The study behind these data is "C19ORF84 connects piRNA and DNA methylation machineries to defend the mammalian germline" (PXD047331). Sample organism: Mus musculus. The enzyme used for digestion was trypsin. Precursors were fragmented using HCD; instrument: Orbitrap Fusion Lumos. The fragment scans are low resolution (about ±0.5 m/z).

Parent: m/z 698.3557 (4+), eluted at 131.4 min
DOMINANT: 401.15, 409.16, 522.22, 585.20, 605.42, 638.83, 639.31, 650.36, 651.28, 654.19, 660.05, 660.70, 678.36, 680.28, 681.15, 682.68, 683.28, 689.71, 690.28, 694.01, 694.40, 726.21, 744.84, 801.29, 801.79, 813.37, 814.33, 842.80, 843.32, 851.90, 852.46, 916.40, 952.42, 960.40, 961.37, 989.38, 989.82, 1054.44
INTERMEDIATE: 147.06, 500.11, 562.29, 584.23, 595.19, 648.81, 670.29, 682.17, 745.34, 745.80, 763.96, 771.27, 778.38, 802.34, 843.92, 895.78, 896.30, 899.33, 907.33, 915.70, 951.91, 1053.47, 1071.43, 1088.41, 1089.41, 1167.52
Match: GLEHLLDENRVPDLTQM[Oxidation]YQLFSR
Confidence: 99%
Not ruled out: n/a
Molecular formula: C122H192N34O39S
Error: +4.7 ppm
Share of listed intensity explained: 42%
Bond coverage: 11 of 22
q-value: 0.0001
Taxon: Mus musculus
Neutral mass: 2789.394 Da
Assigned peaks:
409.16,y3
522.22,y4
595.19,y9(2+)
639.31,b11(2+)
650.36,y5
651.28,y5 M+1
660.05,b17(3+)
678.36,b12-18(2+)
694.01,parent-18(4+)
744.84,b13(2+)
778.38,b7
801.29,b14(2+)
813.37,y6
814.33,y6 M+1
851.90,b15(2+)
907.33,b8
916.40,b16(2+)
960.40,y7
961.37,y7 M+1
989.82,b17(2+)
1071.43,y8-17 or b18(2+)
1088.41,y8
1089.41,y8 M+1